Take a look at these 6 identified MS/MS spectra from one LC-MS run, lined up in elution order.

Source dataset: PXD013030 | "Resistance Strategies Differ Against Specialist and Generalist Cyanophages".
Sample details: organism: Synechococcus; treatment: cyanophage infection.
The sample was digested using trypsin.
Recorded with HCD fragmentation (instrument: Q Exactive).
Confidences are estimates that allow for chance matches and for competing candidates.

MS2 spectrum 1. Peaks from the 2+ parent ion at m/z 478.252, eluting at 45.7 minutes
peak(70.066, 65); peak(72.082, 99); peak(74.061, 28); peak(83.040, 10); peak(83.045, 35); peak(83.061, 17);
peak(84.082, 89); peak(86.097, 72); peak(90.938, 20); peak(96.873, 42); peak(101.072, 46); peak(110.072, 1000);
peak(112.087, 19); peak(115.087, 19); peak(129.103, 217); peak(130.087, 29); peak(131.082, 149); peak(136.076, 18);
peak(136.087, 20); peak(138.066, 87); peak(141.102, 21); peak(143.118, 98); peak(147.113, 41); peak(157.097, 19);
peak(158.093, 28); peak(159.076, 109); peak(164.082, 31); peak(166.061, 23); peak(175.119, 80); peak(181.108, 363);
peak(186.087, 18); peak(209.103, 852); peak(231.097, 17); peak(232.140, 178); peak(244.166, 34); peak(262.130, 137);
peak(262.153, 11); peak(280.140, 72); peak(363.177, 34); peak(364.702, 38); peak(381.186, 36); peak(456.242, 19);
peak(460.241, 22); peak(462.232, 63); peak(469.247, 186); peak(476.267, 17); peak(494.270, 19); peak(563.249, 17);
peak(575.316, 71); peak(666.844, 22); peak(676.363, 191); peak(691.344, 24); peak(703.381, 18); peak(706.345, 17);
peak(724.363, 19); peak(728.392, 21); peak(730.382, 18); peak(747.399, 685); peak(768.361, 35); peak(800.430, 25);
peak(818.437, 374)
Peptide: HAATITEGR (confidence 99%)
Annotation:
mz,ion
175.119,y1
232.140,y2
462.232,y4
575.316,y5
676.363,y6
747.399,y7
818.437,y8
209.103,b2
280.140,b3
381.186,b4
494.270,b5
724.363,b7
158.093,y1-NH3
800.430,y8-H2O
262.130,b3-H2O
363.177,b4-H2O
476.267,b5-H2O
706.345,b7-H2O
181.108,a2
469.247,prec-H2O++
231.097,internal TE
74.061,imm T
86.097,imm L/I
110.072,imm H
112.087,imm R-NH3

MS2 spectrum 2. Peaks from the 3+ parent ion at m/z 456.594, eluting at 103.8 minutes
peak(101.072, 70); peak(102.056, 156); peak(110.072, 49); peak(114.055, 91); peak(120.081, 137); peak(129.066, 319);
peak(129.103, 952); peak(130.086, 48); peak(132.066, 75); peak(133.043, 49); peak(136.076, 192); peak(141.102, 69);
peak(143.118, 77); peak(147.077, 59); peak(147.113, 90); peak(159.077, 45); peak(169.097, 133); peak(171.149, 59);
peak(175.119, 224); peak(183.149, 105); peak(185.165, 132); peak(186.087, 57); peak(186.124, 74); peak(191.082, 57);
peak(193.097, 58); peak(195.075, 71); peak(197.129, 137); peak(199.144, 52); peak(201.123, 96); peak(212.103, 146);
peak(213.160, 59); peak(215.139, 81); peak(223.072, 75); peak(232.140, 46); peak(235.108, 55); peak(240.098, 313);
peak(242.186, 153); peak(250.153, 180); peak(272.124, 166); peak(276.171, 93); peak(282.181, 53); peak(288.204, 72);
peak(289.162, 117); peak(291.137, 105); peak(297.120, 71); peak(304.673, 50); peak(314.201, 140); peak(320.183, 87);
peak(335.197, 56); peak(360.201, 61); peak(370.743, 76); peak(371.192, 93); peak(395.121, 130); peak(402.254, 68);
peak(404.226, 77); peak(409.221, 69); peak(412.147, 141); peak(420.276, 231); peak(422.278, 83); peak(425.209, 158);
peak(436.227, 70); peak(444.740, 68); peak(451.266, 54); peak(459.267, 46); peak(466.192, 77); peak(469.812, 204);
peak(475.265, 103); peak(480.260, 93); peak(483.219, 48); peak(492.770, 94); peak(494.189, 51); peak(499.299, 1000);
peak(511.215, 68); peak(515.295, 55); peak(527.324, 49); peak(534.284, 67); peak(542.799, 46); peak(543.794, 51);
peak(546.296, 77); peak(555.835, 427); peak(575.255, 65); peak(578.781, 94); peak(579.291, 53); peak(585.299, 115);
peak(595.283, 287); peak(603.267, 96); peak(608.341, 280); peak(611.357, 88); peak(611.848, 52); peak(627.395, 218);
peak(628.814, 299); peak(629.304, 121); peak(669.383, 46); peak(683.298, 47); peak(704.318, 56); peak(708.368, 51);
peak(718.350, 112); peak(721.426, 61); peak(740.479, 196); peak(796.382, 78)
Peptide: EQGDVVLKPLGGR (confidence 99%)
Annotation:
mz,ion
175.119,y1
232.140,y2
289.162,y3
499.299,y5
250.153,y5++
627.395,y6
314.201,y6++
740.479,y7
370.743,y7++
420.276,y8++
469.812,y9++
527.324,y10++
555.835,y11++
611.357,y12-NH3++
240.098,b2-H2O
297.120,b3-H2O
412.147,b4-H2O
511.215,b5-H2O
102.056,a1
272.124,internal GDV
371.192,internal GDVV
101.072,imm Q

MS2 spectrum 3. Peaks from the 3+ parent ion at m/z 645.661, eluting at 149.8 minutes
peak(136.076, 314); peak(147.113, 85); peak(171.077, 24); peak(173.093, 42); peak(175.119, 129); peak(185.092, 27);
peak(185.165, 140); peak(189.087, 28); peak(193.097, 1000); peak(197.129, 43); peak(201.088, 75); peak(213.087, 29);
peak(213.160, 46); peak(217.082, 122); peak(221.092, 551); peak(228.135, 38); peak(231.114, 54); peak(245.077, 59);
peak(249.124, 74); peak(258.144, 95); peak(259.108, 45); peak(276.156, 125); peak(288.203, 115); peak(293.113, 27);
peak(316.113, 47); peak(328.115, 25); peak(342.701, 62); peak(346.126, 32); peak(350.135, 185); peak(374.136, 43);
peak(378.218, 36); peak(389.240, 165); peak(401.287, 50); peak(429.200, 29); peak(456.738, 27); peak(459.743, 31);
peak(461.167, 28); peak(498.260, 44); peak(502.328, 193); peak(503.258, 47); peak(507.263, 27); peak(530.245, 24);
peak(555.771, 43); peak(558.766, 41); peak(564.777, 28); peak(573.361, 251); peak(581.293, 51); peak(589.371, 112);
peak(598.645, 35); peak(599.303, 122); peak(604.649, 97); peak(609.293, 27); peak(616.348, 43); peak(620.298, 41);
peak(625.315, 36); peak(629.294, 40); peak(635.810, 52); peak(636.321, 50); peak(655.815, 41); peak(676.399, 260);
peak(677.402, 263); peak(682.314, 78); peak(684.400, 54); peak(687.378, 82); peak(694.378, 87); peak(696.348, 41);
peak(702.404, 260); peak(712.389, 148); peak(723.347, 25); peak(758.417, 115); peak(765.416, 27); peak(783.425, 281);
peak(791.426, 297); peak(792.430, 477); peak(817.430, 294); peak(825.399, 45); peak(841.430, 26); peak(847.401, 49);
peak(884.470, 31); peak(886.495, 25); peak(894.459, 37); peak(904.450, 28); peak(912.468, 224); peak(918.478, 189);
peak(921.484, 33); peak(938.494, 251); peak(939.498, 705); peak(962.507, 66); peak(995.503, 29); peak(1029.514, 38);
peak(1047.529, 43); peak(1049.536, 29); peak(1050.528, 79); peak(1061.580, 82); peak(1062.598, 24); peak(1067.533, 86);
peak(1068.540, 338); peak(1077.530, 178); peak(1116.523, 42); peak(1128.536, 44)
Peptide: KLTFLDTPGHEAFTAMR (confidence 90%)
Annotation:
mz,ion
175.119,y1
625.315,y5
696.348,y6
825.399,y7
1116.523,y10
558.766,y10++
609.293,y11++
723.347,y13++
847.401,y15++
231.114,y4-NH3++

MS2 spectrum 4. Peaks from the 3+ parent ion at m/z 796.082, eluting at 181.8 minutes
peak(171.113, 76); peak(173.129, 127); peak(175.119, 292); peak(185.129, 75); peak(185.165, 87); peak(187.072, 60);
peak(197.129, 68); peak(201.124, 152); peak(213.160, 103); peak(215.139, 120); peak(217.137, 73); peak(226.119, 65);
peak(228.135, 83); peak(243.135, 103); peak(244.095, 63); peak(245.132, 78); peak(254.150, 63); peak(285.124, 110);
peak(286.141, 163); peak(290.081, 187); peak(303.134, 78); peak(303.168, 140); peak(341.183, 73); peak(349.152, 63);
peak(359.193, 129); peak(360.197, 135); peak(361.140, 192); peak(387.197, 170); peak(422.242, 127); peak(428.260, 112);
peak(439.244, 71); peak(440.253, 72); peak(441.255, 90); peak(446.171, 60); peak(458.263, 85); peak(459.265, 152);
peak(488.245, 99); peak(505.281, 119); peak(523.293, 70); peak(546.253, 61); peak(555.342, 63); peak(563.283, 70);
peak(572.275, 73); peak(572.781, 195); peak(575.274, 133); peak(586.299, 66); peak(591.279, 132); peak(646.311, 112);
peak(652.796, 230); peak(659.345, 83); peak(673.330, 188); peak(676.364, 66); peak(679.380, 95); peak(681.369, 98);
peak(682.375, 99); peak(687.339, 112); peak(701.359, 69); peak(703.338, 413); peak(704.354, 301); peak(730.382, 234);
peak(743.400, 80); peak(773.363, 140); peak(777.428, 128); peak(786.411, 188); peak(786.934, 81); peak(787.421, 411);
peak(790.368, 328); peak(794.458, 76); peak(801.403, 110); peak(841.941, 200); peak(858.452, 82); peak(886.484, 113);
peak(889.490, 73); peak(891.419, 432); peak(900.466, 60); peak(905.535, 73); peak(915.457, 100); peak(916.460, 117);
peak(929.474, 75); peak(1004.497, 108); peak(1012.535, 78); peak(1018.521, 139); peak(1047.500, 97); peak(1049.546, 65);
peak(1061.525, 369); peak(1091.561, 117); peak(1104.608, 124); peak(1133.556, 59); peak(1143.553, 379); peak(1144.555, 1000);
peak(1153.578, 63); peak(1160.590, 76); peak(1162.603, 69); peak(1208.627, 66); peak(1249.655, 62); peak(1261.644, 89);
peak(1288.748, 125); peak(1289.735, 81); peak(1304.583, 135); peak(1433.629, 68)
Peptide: LESNFLPAGPVTVGITSGASTPDR (confidence 99%)
Annotation:
mz,ion
175.119,y1
387.197,y3
488.245,y4
575.274,y5
646.311,y6
703.338,y7
790.368,y8
891.419,y9
1004.497,y10
1061.525,y11
1160.590,y12
1261.644,y13
841.941,y18++
243.135,b2
591.279,b5
704.354,b6
801.403,b7
929.474,b9
1143.553,y12-NH3
889.490,y19-H2O++
687.339,b6-NH3
1208.627,b12-H2O
215.139,a2
563.283,a5
676.364,a6
226.119,internal PAG
254.150,internal GPV
286.141,internal STP
349.152,internal SNF
359.193,internal GITS
422.242,internal PAGPV

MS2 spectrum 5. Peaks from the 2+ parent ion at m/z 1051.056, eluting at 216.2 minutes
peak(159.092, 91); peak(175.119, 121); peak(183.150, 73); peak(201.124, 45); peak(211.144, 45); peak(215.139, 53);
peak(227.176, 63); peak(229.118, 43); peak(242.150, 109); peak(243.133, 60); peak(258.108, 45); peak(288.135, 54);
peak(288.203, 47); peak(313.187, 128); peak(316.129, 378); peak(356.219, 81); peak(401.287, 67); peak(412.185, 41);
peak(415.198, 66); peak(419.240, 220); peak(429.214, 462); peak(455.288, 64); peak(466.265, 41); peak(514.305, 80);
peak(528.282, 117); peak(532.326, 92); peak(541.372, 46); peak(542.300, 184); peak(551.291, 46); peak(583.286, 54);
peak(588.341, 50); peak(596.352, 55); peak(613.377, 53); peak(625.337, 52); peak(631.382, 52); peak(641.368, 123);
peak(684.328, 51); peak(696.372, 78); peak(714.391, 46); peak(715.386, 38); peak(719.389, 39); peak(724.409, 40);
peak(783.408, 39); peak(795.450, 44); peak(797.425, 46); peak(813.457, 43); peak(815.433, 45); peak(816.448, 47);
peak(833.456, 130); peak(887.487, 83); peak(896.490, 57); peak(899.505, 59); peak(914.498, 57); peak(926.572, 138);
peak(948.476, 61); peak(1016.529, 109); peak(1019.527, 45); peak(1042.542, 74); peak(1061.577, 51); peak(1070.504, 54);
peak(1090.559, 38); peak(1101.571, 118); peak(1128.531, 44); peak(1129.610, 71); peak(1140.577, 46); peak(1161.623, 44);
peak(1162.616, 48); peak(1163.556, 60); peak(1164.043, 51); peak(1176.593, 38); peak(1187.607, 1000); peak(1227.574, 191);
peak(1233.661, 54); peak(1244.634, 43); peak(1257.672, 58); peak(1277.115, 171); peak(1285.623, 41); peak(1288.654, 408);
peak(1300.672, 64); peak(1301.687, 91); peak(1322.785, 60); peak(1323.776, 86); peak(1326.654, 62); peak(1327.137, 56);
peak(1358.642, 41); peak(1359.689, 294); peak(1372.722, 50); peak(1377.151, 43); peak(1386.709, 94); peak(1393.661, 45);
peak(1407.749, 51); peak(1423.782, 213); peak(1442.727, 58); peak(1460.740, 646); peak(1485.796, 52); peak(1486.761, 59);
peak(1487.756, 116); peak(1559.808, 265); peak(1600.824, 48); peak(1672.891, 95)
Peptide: WELLVTATPAADATEIPFR (confidence 99%)
Annotation:
mz,ion
175.119,y1
419.240,y3
532.326,y4
833.456,y7
948.476,y8
1090.559,y10
1187.607,y11
1288.654,y12
1359.689,y13
1460.740,y14
1559.808,y15
1672.891,y16
316.129,b2
429.214,b3
542.300,b4
641.368,b5
813.457,b7
914.498,b8
1442.727,y14-H2O
724.409,b6-H2O
896.490,b8-H2O
288.135,a2
514.305,a4
1042.542,prec-NH3++
183.150,internal IP-CO
201.124,internal VT
211.144,internal IP
215.139,internal EL-CO
227.176,internal LL
243.133,internal EL
258.108,internal AAD
356.219,internal ELL
455.288,internal ELLV
159.092,imm W

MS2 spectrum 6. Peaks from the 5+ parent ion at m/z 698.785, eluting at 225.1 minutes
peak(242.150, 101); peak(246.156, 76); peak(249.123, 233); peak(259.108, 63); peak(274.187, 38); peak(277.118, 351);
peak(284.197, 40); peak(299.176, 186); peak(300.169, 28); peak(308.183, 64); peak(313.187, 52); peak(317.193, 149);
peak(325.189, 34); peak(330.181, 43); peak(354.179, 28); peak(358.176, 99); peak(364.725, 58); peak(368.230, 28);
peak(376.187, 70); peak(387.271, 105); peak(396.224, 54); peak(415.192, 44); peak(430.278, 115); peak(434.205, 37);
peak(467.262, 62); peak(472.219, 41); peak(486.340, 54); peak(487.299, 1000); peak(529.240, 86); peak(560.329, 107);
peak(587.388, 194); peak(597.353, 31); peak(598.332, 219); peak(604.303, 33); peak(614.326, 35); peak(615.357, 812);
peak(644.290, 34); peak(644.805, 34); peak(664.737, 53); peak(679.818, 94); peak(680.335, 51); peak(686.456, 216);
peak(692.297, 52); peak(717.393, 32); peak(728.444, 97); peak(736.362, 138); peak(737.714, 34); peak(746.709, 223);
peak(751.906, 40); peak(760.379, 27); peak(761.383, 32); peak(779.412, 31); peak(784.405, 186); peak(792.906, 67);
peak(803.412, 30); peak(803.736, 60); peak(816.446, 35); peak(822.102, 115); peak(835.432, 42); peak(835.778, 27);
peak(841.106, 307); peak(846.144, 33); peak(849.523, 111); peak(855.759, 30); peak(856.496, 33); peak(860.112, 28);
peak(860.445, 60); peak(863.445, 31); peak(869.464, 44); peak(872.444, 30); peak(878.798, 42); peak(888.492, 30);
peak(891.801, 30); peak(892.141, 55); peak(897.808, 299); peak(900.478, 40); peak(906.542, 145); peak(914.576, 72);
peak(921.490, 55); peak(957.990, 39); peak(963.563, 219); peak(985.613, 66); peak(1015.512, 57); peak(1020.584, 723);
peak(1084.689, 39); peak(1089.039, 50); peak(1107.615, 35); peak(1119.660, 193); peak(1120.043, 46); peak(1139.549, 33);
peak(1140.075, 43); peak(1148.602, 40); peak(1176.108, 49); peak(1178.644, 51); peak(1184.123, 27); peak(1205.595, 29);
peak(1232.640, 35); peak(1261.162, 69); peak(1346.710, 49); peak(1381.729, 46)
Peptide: LPNAAFFGGM(ox)GHAALLGTTSLGHIIGIGAIQGLAAR (confidence 99%)
Annotation:
mz,ion
246.156,y2
317.193,y3
430.278,y4
487.299,y5
615.357,y6
308.183,y6++
728.444,y7
364.725,y7++
856.496,y9
325.189,b3
396.224,b4
467.262,b5
614.326,b6
679.818,b14++
736.362,b15++
792.906,b16++
746.709,b23+++
1176.108,b24++
784.405,b24+++
1232.640,b25++
822.102,b25+++
1261.162,b26++
841.106,b26+++
878.798,b27+++
897.808,b28+++
1381.729,b29++
921.490,b29+++
300.169,y3-NH3
598.332,y6-NH3
368.230,a4
242.150,internal IQ
284.197,internal LLG
313.187,internal AIQ
354.179,internal PNAA
Likely co-fragmented peptide: EFVGGGYVTVLVR/2 at m/z 698.39, with y2 274.187, b2 277.118, b3 376.187, y3 387.271, y4 486.340, y5 587.388, y6 686.456, y7 849.523, y8 906.542, y9 963.563, y10 1020.584, y11 1119.660